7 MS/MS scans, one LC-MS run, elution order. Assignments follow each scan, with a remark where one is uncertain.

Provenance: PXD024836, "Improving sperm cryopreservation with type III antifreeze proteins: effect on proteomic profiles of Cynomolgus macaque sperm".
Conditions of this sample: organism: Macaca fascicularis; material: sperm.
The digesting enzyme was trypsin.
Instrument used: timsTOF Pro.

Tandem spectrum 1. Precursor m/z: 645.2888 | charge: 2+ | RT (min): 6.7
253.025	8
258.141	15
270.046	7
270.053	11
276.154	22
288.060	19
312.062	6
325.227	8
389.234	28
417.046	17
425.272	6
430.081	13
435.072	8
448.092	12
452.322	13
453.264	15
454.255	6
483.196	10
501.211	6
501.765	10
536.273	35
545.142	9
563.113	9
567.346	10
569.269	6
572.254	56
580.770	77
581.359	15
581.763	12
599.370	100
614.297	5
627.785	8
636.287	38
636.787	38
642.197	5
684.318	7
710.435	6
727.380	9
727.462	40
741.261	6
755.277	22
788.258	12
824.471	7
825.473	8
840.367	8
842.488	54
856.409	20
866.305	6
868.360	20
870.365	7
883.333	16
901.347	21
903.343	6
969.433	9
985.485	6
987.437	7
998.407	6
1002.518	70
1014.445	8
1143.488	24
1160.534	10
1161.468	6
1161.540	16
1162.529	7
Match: no confident match

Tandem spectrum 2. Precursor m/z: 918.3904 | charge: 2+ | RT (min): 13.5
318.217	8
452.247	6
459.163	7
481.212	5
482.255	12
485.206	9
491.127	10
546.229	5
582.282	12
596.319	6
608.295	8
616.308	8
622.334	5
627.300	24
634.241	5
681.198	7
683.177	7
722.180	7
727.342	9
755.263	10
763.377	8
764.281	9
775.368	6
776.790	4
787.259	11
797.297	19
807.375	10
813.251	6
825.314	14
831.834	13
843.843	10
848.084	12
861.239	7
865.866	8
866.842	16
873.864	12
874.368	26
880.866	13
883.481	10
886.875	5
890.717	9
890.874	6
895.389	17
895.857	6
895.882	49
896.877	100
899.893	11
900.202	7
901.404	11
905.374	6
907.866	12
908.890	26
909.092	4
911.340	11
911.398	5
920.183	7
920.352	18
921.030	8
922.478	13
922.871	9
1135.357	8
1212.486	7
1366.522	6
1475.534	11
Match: no peptide assigned

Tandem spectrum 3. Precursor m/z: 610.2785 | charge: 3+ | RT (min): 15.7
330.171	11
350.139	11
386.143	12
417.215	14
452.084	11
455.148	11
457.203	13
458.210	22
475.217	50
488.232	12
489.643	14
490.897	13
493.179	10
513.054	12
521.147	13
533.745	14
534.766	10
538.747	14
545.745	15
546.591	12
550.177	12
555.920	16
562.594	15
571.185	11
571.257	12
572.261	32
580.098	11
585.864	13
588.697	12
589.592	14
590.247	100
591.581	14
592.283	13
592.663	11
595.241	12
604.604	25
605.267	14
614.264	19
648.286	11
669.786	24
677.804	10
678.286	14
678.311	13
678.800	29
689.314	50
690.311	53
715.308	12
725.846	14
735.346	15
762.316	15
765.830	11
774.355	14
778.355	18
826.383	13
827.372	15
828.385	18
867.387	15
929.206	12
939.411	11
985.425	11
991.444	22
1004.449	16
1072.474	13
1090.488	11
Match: QGLFC(+57.02)DITLC(+57.02)FGGAGGR
How sure: 0.45
Other possibilities: FVRGC(+57.02)RADWYGGNDR (prob. 0.10); something unlisted (prob. 0.45)
The fragments do not clearly separate these candidates.
Annotated peaks for the first candidate:
330.171	11	unassigned
350.139	11	unassigned
386.143	12	unassigned
417.215	14	y5
452.084	11	unassigned
455.148	11	unassigned
457.203	13	unassigned
458.210	22	unassigned
475.217	50	unassigned
488.232	12	unassigned
489.643	14	unassigned
490.897	13	unassigned
493.179	10	unassigned
513.054	12	unassigned
521.147	13	unassigned
533.745	14	unassigned
534.766	10	unassigned
538.747	14	unassigned
545.745	15	unassigned
546.591	12	unassigned
550.177	12	unassigned
555.920	16	unassigned
562.594	15	unassigned
571.185	11	unassigned
571.257	12	unassigned
572.261	32	unassigned
580.098	11	unassigned
585.864	13	unassigned
588.697	12	unassigned
589.592	14	unassigned
590.247	100	unassigned
591.581	14	unassigned
592.283	13	unassigned
592.663	11	unassigned
595.241	12	unassigned
604.604	25	precursor-NH3+++
605.267	14	unassigned
614.264	19	unassigned
648.286	11	unassigned
669.786	24	unassigned
677.804	10	unassigned
678.286	14	unassigned
678.311	13	unassigned
678.800	29	unassigned
689.314	50	unassigned
690.311	53	unassigned
715.308	12	unassigned
725.846	14	unassigned
735.346	15	unassigned
762.316	15	unassigned
765.830	11	y14++
774.355	14	unassigned
778.355	18	unassigned
826.383	13	unassigned
827.372	15	unassigned
828.385	18	unassigned
867.387	15	unassigned
929.206	12	unassigned
939.411	11	unassigned
985.425	11	unassigned
991.444	22	unassigned
1004.449	16	unassigned
1072.474	13	unassigned
1090.488	11	unassigned

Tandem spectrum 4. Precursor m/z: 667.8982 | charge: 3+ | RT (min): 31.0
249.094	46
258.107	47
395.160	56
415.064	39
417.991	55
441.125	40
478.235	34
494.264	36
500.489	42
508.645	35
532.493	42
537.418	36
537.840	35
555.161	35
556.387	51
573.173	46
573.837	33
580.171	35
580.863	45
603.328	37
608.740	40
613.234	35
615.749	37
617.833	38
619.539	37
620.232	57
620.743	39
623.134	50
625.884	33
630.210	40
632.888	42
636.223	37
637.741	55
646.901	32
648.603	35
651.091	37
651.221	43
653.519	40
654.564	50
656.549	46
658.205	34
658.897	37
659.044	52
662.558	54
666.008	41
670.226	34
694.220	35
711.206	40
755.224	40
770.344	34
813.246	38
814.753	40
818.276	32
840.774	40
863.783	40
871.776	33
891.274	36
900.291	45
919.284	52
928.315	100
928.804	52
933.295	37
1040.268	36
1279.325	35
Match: no peptide assigned

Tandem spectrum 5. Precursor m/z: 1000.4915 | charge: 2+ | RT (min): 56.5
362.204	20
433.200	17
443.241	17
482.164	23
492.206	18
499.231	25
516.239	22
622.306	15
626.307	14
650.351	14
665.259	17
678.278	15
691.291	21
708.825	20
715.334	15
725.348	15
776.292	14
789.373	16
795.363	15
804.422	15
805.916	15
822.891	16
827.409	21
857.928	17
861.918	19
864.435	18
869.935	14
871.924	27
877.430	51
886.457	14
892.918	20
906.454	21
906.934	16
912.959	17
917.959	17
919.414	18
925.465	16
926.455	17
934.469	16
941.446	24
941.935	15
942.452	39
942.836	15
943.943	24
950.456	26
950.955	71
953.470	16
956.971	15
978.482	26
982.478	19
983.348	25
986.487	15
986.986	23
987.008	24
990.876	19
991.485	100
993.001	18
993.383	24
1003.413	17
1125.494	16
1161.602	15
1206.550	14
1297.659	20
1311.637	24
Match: unidentified

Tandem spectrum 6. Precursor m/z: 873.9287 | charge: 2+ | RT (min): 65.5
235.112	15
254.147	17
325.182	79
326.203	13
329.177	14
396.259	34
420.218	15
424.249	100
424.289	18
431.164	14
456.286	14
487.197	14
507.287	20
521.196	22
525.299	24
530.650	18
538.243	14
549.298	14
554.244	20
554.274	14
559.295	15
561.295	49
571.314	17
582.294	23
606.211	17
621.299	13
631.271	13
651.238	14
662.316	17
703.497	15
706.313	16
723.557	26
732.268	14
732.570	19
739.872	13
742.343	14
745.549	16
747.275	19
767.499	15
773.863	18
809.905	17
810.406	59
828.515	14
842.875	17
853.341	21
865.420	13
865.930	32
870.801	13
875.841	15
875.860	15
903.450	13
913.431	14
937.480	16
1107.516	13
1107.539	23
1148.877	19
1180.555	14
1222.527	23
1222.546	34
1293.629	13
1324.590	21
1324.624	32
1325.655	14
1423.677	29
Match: unknown

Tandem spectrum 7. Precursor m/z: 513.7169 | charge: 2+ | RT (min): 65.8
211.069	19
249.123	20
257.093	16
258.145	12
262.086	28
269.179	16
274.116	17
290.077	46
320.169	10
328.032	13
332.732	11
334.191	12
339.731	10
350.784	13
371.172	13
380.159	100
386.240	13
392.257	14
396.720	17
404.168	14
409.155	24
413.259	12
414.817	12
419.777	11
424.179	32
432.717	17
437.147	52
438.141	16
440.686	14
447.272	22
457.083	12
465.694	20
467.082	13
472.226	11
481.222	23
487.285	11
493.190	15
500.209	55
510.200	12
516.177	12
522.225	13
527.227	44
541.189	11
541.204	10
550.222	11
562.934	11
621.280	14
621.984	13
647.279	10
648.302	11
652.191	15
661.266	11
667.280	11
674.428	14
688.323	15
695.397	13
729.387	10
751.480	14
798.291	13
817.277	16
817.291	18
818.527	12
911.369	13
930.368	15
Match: no reliable match